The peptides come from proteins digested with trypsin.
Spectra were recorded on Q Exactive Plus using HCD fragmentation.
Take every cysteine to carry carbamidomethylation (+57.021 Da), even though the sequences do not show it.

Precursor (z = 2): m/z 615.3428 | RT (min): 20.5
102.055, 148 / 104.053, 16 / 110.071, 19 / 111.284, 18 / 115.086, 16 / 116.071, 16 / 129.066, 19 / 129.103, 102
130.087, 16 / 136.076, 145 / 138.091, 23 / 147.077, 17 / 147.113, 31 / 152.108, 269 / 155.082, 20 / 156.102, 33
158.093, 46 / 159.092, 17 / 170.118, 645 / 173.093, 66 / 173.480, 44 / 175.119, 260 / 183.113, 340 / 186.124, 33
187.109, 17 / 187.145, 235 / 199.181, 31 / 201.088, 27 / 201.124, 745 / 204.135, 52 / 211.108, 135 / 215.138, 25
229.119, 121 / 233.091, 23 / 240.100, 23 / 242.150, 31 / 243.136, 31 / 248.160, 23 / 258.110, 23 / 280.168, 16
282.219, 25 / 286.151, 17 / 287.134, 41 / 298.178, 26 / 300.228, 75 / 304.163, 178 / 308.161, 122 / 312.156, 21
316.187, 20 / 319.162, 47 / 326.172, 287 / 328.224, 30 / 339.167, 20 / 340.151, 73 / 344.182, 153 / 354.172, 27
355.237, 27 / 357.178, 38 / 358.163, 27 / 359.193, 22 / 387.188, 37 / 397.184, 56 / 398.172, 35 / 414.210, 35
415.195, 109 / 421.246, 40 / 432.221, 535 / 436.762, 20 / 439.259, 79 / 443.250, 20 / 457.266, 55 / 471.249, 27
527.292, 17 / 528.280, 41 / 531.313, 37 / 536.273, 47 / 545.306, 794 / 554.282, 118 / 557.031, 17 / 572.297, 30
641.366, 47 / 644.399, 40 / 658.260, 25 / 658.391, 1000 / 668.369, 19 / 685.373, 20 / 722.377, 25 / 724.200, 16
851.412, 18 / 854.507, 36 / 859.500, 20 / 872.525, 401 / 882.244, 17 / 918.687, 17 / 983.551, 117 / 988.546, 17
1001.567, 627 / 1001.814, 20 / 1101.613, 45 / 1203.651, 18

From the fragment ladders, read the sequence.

Precursor at m/z 615.3428 and 2+, hence neutral mass 1228.671 Da.

Reading the y ions from the C-terminus, with water plus a proton (19.018) as the start:
y1 175.119: +156.101 = R
y2 304.163: +129.044 = E
y3 432.221: +128.058 = Q
y4 545.306: +113.085 = L/I
y5 658.391: +113.085 = L/I
y ion 872.525: +214.134 = a gap (could be L/I + T, in either order)
y ion 1001.567: +129.042 = E
From the final y ion to the full peptide (MH+): 228.11 = a gap (could be D + L/I, or E + V, or M + P, in either order)

Take a proton (1.007) as the start and read the b series from the N-terminus:
b2 229.119: +228.112 = a gap (could be D + L/I, or E + V, or M + P, in either order)
b3 358.163: +129.044 = E
b ion 572.297: +214.134 = a gap (could be L/I + T, in either order)
b ion 685.373: +113.076 = L/I

What the steps support is (228.112 Da)E(214.134 Da)LLQER; they leave the rest open. Leu and Ile weigh the same, so both are written L.

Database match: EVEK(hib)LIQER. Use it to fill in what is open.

228.112: EV, 228.111 by calculation
214.134: K(hib), 214.132 by calculation
Its calculated mass is 1228.666 Da, and the precursor gives 1228.671.

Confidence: 90%
Marked peaks: a1 = 102.055; y1-NH3 = 158.093; y1 = 175.119; a2 = 201.124; b2-H2O = 211.108; b2 = 229.119; int QE-H2O = 240.100; int IQ = 242.150; int QE = 258.110; y2-H2O = 286.151; y2-NH3 = 287.134; int K(hib)L-CO = 300.228; y2 = 304.163; int EK(hib)-CO = 316.187; int EK(hib)-H2O = 326.172; int K(hib)L = 328.224; b3-H2O = 340.151; int EK(hib) = 344.182; int LIQ = 355.237; b3 = 358.163; y3-H2O = 414.210; y3-NH3 = 415.195; y3 = 432.221; y6 2+ = 436.762; int EK(hib)L-H2O = 439.259; int VEK(hib) = 443.250; int EK(hib)L = 457.266; y4-H2O = 527.292; b8 2+ = 528.280; y4 = 545.306; b4-H2O = 554.282; b4 = 572.297; y5-NH3 = 641.366; y5 = 658.391; b5 = 685.373; y6-H2O = 854.507; y6 = 872.525; y7-H2O = 983.551; y7 = 1001.567